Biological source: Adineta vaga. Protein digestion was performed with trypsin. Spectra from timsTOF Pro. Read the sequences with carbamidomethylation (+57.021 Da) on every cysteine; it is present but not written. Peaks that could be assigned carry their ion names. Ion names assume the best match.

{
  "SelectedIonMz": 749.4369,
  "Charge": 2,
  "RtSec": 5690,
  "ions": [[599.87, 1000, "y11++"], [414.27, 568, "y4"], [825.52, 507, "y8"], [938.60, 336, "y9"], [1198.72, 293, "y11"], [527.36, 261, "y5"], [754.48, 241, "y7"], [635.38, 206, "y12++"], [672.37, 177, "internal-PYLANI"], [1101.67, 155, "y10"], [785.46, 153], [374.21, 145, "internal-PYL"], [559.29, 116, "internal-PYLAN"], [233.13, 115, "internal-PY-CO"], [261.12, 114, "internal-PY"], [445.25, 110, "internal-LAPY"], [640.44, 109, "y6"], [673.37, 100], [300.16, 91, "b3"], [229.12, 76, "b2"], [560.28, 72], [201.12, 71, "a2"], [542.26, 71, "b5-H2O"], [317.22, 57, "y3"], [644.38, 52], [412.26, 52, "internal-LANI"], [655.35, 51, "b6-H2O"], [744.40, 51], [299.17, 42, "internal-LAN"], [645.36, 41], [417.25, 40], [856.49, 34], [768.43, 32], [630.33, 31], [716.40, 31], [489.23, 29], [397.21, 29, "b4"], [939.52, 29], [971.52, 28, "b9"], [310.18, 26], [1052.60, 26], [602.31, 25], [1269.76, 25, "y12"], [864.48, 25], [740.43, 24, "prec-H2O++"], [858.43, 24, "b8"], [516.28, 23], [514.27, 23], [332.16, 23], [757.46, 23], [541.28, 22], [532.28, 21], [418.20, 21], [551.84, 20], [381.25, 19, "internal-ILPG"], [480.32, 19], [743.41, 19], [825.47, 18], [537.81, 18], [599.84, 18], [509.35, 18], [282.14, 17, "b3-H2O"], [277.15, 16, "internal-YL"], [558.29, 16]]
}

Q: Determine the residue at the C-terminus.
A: K = lysine.

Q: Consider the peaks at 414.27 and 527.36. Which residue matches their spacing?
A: They sit 113.09 apart, and that matches leucine or isoleucine (L/I) (residue mass 113.08).

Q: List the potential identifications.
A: DLAPYLANILPGLK
Match confidence: 99%

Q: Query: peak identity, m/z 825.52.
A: The peak at m/z 825.52 comes from y8, that is, the last 8 residues (ANILPGLK), charge 1+.

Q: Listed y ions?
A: y3, y4, y5, y6, y7, y8, y9, y10, y11 and y12.

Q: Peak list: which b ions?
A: b2, b3, b4, b8 and b9.